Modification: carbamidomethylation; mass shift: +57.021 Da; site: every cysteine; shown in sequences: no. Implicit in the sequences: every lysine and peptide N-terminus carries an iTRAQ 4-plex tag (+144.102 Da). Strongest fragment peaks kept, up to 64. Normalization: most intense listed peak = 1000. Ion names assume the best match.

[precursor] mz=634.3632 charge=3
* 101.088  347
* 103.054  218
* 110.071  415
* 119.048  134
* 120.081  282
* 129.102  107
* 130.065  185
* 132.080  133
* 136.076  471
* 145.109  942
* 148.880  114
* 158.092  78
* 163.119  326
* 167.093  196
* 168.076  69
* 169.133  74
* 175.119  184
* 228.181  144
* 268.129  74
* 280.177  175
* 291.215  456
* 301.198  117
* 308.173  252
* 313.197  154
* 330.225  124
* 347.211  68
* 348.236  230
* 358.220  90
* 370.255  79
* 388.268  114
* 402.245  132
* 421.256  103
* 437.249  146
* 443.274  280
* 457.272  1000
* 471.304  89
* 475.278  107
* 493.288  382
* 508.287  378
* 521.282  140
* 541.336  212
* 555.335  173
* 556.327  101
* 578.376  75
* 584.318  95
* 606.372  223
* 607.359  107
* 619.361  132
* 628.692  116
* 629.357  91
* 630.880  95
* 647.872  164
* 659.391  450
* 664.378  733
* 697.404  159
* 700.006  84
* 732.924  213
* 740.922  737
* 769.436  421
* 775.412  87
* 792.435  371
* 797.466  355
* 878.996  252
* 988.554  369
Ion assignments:
* 175.119 = y(1) +R
* 437.249 = y(3) +YV
* 508.287 = y(4) +A
* 607.359 = y(5) +V
* 664.378 = y(6) +G
* 792.435 = y(7) +Q
* 988.554 = y(9) +PV
* 630.880 = y(10)²⁺ +K
* 659.391 = y(11)²⁺ +G
* 740.922 = y(12)²⁺ +Y
* 797.466 = y(13)²⁺ +I
* 308.173 = b(1) +Y
* 421.256 = b(2) +I
* 584.318 = b(3) +Y
* 457.272 = b(5)²⁺ +GK
* 555.335 = b(7)²⁺ +PV
* 619.361 = b(8)²⁺ +Q
* 647.872 = b(9)²⁺ +G
* 697.404 = b(10)²⁺ +V
* 732.924 = b(11)²⁺ +A
* 158.092 = y(1)-NH3
* 775.412 = y(7)-NH3
* 280.177 = a(1)
* 556.327 = a(3)
* 628.692 = precursor-NH3³⁺
* 330.225 = internal GK
* 370.255 = internal KP
* 493.288 = internal YGK
* 606.372 = internal IYGK
* 136.076 = immonium Y
* 145.109 = tag ion
Rank 1: YIYGKPVQGVAYVR
P(correct): 99%
Share of listed intensity explained: 60%; Bond coverage: 11 of 13; Neutral mass: 1900.068 Da

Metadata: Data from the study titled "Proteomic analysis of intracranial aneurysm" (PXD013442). Sample from Homo sapiens. Sample conditions: material: brain vessel tissue; groups in itraq mix: control and three intracranial aneurysm subgroups (pooled). The sample was digested using trypsin. Instrument: LTQ Orbitrap, HCD.